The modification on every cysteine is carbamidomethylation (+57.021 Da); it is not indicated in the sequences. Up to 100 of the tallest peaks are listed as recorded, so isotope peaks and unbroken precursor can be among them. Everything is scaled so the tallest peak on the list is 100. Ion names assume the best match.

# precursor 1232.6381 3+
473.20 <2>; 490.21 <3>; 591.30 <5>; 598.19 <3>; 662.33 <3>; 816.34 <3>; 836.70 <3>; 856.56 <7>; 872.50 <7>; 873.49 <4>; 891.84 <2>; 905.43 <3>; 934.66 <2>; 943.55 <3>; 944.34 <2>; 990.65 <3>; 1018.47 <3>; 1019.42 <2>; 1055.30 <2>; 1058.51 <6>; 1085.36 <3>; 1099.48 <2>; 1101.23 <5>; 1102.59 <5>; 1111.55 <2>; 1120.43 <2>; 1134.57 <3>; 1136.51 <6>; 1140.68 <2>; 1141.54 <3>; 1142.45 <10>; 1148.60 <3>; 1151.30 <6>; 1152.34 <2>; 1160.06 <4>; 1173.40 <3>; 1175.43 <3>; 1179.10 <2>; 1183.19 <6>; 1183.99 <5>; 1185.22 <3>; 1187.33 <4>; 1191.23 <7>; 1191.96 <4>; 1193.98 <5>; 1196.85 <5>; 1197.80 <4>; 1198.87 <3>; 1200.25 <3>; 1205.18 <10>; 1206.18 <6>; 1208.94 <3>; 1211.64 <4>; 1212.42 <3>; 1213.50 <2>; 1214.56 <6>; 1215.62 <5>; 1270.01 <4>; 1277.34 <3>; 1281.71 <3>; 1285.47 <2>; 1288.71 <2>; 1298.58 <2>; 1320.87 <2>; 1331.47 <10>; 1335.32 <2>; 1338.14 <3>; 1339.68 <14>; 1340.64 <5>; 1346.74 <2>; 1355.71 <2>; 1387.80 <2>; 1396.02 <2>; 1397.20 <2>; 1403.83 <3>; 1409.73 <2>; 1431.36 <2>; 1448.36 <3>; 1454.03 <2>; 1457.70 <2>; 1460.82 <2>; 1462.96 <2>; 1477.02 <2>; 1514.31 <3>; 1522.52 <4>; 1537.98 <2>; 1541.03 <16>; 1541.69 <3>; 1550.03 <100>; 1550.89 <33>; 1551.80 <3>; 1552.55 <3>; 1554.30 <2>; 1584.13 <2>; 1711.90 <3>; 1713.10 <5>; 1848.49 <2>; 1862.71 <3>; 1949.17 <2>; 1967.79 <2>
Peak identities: 490.21 y4, 591.30 y5, 662.33 y6, 872.50 y8, 943.55 y9, 1058.51 y10, 1711.90 y19, 1191.23 y27++, 1339.68 y30++, 1550.03 y34++, 1713.10 y37++, 598.19 b6, 905.43 b9, 1018.47 b10, 1214.56 b12, 1331.47 y30-NH3++, 1541.03 y34-H2O++, 873.49 y8 iso1, 1019.42 b10 iso1, 1215.62 b12 iso1
Candidates:
1. [+42.0106]-ASAPTQPPLLPVTNPTAAGSAPASGGGGGLDAPIATPAFR | 90%
Modified residues: acetylation on the N-terminus | Chemical formula: C163H259N45O53 | Calculated mass: 3694.8955 Da | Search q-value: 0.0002 | Order not fixed by the main ion series: A1-A3, P4-Q6, P7-L9, P11-V12, N14-A21, P22-L30, P33-I34, P37-R40

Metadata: Digestion protease: trypsin. Fragmentation was carried out by CID. The fragment scans are low resolution (about ±0.5 m/z).